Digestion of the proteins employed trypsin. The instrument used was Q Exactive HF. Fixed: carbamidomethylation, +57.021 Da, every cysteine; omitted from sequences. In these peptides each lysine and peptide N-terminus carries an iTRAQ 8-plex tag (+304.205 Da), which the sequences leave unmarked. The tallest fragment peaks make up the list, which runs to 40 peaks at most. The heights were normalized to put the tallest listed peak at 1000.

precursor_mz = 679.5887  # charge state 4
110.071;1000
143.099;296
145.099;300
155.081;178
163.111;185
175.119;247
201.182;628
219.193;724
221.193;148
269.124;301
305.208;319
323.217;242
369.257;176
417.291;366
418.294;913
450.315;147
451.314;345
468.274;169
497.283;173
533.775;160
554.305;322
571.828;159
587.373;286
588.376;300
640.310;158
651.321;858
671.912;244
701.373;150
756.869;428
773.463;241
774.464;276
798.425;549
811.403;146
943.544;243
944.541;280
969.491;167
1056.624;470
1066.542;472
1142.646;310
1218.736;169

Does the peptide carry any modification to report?
No modifications to list.

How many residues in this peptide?
Length: 18 residues.

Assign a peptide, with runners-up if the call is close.
KCECDPNHPGNPFGPPQR (99%)

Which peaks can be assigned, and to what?
110.071	H immonium
651.321	b5 2+
798.425	y7
1066.542	y10
756.869	b7 2+
554.305	y5
269.124	PGN internal
175.119	y1
369.257	b1 2+
497.283	y4
969.491	y9
533.775	y10 2+
701.373	y6

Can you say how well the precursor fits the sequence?
Expected m/z 679.5890; deviation -0.4 ppm.

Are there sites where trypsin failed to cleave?
Cleavage was missed after K1, for a total of 1.

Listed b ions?
b1, b5 and b7.